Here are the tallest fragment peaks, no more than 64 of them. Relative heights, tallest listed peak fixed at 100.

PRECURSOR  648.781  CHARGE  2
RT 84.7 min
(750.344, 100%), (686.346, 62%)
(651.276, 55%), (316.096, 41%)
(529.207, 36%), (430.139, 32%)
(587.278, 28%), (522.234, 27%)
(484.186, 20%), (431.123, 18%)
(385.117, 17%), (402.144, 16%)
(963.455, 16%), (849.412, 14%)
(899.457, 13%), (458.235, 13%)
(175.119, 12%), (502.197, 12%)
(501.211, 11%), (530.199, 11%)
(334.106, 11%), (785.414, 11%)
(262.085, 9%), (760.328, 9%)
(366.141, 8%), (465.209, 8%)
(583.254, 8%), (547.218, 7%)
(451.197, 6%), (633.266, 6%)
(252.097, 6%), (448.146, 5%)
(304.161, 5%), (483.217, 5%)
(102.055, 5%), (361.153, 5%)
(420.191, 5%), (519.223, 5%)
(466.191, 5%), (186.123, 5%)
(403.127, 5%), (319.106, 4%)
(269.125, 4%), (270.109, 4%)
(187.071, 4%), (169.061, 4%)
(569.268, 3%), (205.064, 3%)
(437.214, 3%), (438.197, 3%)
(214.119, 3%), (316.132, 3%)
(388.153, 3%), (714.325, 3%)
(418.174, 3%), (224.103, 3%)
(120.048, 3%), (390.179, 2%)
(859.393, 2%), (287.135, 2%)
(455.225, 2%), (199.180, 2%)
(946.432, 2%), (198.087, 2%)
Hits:
1. EGM(+15.99)NVVEAM(+15.99)ER 0.99
Modified residues: oxidation on M3 and oxidation on M9
Intensity explained: 76%
Bond coverage: 9 of 10
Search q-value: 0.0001
Stretches of unproven order: E1-G2
Peak annotations: 175.119 -> y1, 304.161 -> y2, 451.197 -> y3, 522.234 -> y4, 651.276 -> y5, 750.344 -> y6, 849.412 -> y7, 963.455 -> y8, 187.071 -> b2, 334.106 -> b3, 448.146 -> b4, 547.218 -> b5, 287.135 -> y2-NH3, 458.235 -> y4-CH4SO, 587.278 -> y5-CH4SO, 633.266 -> y5-H2O, 686.346 -> y6-CH4SO, 785.414 -> y7-CH4SO, 899.457 -> y8-CH4SO, 946.432 -> y8-NH3, 169.061 -> b2-H2O, 270.109 -> b3-CH4SO, 316.096 -> b3-H2O, 430.139 -> b4-H2O, 431.123 -> b4-NH3, 483.217 -> b5-CH4SO, 529.207 -> b5-H2O, 102.055 -> a1, 519.223 -> a5, 186.123 -> internal NV-CO, 205.064 -> internal GM(+15.99), 214.119 -> internal NV, 262.085 -> internal M(+15.99)N, 319.106 -> internal GM(+15.99)N, 361.153 -> internal M(+15.99)NV, 418.174 -> internal GM(+15.99)NV

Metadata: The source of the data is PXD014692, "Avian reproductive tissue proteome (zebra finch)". The sample was taken from Taeniopygia guttata. Digest: trypsin. Fragmentation: HCD; instrument: Q Exactive.